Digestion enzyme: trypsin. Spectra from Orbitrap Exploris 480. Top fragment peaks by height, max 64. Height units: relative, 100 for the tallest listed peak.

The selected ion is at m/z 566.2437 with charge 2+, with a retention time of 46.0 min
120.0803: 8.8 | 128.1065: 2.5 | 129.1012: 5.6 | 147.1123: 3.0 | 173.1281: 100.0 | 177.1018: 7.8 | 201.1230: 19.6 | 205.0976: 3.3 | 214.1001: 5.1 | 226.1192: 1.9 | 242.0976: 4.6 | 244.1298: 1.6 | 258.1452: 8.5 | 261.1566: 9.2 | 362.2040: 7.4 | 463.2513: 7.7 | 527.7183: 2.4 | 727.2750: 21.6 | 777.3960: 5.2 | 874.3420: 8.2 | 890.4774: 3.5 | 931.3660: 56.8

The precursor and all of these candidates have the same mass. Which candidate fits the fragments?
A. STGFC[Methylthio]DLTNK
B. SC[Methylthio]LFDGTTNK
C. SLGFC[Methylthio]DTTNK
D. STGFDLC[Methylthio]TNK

Best fit: C
b and y ions matched: 3 for A, 4 for B, 9 for C and 3 for D.

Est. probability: 0.99
Interpreted peaks: 120.0803: imm(F), 129.1012: y1-H2O, 147.1123: y1, 173.1281: a2, 177.1018: int(GF-CO), 201.1230: b2, 205.0976: int(GF), 244.1298: y2-NH3, 258.1452: b3, 261.1566: y2, 362.2040: y3, 463.2513: y4, 727.2750: y6, 874.3420: y7, 931.3660: y8